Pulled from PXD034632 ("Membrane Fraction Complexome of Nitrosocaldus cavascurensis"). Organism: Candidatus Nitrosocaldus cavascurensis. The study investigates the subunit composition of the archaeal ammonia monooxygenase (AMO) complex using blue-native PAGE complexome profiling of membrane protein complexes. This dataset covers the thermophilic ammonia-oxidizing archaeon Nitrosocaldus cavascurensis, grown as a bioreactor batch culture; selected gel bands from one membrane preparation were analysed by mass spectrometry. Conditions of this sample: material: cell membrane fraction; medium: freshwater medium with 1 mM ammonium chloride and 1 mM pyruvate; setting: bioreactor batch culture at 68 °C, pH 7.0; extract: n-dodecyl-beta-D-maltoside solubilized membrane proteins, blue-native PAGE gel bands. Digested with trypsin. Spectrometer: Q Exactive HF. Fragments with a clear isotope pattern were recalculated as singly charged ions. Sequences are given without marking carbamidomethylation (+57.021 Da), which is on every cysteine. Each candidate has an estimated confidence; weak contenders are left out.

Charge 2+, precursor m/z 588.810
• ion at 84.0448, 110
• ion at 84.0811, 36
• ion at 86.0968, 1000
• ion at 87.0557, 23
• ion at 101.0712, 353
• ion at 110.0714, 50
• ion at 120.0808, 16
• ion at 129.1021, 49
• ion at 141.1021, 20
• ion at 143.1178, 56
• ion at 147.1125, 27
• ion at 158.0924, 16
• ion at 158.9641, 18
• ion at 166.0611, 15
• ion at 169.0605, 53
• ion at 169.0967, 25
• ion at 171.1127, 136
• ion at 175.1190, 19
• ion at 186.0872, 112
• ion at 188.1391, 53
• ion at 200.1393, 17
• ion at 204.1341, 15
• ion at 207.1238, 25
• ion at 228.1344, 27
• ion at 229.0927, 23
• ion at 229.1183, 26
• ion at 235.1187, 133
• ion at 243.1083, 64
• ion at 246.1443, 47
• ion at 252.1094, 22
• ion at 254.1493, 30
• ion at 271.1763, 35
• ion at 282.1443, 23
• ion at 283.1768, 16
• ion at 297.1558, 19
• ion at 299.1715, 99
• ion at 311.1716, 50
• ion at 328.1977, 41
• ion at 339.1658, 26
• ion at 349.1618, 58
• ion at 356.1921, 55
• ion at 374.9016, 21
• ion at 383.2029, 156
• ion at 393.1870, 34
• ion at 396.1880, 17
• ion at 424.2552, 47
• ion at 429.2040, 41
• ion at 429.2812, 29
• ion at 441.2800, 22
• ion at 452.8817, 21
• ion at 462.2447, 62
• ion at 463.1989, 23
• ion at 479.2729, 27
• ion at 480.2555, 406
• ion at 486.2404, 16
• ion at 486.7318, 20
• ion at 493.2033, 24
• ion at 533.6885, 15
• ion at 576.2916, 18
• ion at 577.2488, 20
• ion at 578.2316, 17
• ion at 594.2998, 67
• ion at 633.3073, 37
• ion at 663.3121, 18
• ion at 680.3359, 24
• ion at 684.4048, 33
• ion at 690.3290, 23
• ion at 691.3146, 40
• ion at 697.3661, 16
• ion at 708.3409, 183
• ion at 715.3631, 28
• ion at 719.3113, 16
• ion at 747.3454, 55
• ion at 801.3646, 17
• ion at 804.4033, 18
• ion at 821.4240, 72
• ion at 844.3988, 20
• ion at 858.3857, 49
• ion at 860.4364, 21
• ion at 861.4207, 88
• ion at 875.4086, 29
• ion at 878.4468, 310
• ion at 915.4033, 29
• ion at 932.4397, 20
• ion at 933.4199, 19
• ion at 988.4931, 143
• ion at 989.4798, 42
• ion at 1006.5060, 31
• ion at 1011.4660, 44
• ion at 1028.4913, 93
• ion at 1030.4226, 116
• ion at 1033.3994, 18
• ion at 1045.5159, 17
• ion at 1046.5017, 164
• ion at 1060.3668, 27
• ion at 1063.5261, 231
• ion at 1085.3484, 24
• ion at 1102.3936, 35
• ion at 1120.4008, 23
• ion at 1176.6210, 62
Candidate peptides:
1. IGQGLNNPHNL | high, 99%
PTMs: none
Calculated monoisotopic mass: 1175.6047 Da
Protein match: YNCE-like beta-propeller domain-containing protein (NCAV_0415, A0A2K5APS5)
Location: 355-365
Precursor neutral mass: 1175.605 Da
Termini: one end was not made by the enzyme
Residues whose order the peaks leave open: none
Ion assignments:
  84.0448 imm Q-NH3
  86.0968 imm L/I
  87.0557 imm N
  101.0712 imm Q
  110.0714 imm H
  143.1178 a(2)+
  158.0924 internal GQ-CO
  171.1127 b(2)+
  186.0872 internal GQ
  207.1238 internal PH-CO
  228.1344 y(2)-H2O+
  229.0927 internal NN
  229.1183 y(2)-NH3+
  235.1187 internal PH
  243.1083 internal GQG
  246.1443 y(2)+
  252.1094 internal HN
  271.1763 a(3)+
  282.1443 b(3)-NH3+
  299.1715 b(3)+
  328.1977 a(4)+
  339.1658 b(4)-NH3+
  349.1618 internal NPH
  356.1921 b(4)+
  383.2029 y(3)+
  462.2447 y(4)-H2O+
  463.1989 internal NNPH
  480.2555 y(4)+
  594.2998 y(5)+
  680.3359 b(7)-NH3+
  691.3146 y(6)-NH3+
  697.3661 b(7)+
  708.3409 y(6)+
  804.4033 y(7)-NH3+
  821.4240 y(7)+
  861.4207 y(8)-NH3+
  878.4468 y(8)+
  989.4798 y(9)-NH3+
  1006.5060 y(9)+
  1028.4913 b(10)-NH3+
  1045.5159 b(10)+
  1046.5017 y(10)-NH3+
  1063.5261 y(10)+
  1176.6210 precursor+